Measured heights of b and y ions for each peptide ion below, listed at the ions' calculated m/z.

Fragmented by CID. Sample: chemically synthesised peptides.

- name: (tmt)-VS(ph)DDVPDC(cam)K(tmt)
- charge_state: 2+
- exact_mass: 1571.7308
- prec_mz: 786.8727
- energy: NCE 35
Product m/z,Intensity,assignment
329.2386,6,b1
376.2757,9,y1
496.2370,3,b2
536.3064,78,y2
539.2578,3,y7^2
611.2639,18,b3
622.7570,1,y8^2
651.3333,5,y3
726.2909,44,b4
748.3861,100,y4
825.3593,53,b5
847.4545,76,y5
962.4814,33,y6
1037.4390,25,b7
1077.5084,18,y7
1197.4696,2,b8
1244.5067,1,y8
//

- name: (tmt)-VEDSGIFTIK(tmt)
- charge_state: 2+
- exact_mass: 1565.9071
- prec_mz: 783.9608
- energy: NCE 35
Product m/z,Intensity,assignment
329.2386,11,b1
376.2757,36,y1
458.2812,18,b2
489.3598,16,y2
573.3082,100,b3
590.4075,21,y3
660.3402,10,b4
717.3616,16,b5
737.4759,28,y4
830.4457,26,b6
850.5599,6,y5
907.5814,15,y6
977.5141,18,b7
994.6135,82,y7
1078.5618,12,b8
1109.6404,19,y8
1191.6459,11,b9
1238.6830,20,y9
//

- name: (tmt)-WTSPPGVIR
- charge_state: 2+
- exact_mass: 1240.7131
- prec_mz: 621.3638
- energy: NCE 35
Product m/z,Intensity,assignment
175.1190,3,y1
271.1765,7,y5^2
288.2030,3,y2
387.2714,1,y3
416.2495,43,b1
444.2929,3,y4
517.2972,27,b2
541.3456,9,y5
604.3292,57,b3
638.3984,54,y6
701.3820,2,b4
725.4304,45,y7
826.4781,100,y8
855.4562,21,b6
954.5247,51,b7
1067.6086,33,b8
//

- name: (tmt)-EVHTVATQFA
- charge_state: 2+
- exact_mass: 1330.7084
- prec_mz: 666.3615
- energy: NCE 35
Product m/z,Intensity,assignment
237.1234,1,y2
359.2128,2,b1
365.1819,3,y3
398.2318,4,b5^2
433.7503,14,b6^2
458.2812,3,b2
466.2296,6,y4
484.2741,11,b7^2
487.2587,1,y9^2
537.2667,12,y5
548.3034,75,b8^2
595.3401,6,b3
621.8376,100,b9^2
636.3351,9,y6
696.3878,5,b4
737.3828,2,y7
795.4562,18,b5
866.4933,18,b6
874.4418,1,y8
967.5410,7,b7
1095.5996,2,b8
//

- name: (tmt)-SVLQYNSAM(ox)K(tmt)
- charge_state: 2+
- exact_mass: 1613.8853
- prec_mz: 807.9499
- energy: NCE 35
Product m/z,Intensity,assignment
317.2022,35,b1
376.2757,29,y1
398.2152,6,y5^2
416.2707,53,b2
523.3112,12,y2
529.3547,65,b3
594.3483,12,y3
657.4133,100,b4
681.3802,24,y4
795.4232,35,y5
820.4766,35,b5
934.5195,35,b6
958.4865,59,y6
1021.5516,24,b7
1086.5452,41,y7
1092.5887,24,b8
1199.6292,35,y8
1239.6241,12,b9
1298.6976,6,y9
//

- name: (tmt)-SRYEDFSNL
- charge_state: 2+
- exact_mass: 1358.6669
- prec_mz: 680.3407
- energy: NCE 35
Product m/z,Intensity,assignment
383.2083,7,b4^2
440.7217,71,b5^2
473.3033,1,b2
480.2453,1,y4
514.2560,4,b6^2
557.7720,6,b7^2
614.7935,100,b8^2
636.3667,1,b3
765.4092,2,b4
880.4362,8,b5
1027.5046,3,b6
1114.5366,3,b7
1228.5796,1,b8
//

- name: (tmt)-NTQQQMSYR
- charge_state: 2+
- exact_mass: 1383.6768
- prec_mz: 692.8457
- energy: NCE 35
Product m/z,Intensity,assignment
278.6310,3,y4^2
338.1823,4,y2
342.6603,2,y5^2
344.2131,14,b1
425.2143,11,y3
445.2608,13,b2
470.7189,2,y7^2
521.2427,5,y8^2
556.2548,18,y4
573.3194,24,b3
684.3134,100,y5
701.3780,15,b4
812.3719,16,y6
829.4365,25,b5
940.4305,12,y7
960.4771,29,b6
1041.4781,23,y8
1047.5090,14,b7
1210.5724,14,b8
//

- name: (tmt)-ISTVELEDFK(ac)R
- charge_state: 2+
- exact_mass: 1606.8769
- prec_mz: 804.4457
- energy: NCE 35
Product m/z,Intensity,assignment
343.2543,30,b1
345.2245,7,y2
430.2863,12,b2
489.7482,1,y7^2
492.2929,100,y3
531.3340,19,b3
589.8062,1,y9^2
607.3198,26,y4
630.4024,18,b4
633.3223,3,y10^2
717.3899,1,b10^2
736.3624,7,y5
759.4450,35,b5
849.4465,19,y6
872.5291,11,b6
978.4891,9,y7
1001.5717,16,b7
1077.5575,4,y8
1116.5986,31,b8
1178.6052,2,y9
1263.6670,1,b9
1265.6372,26,y10
1433.7726,1,b10
//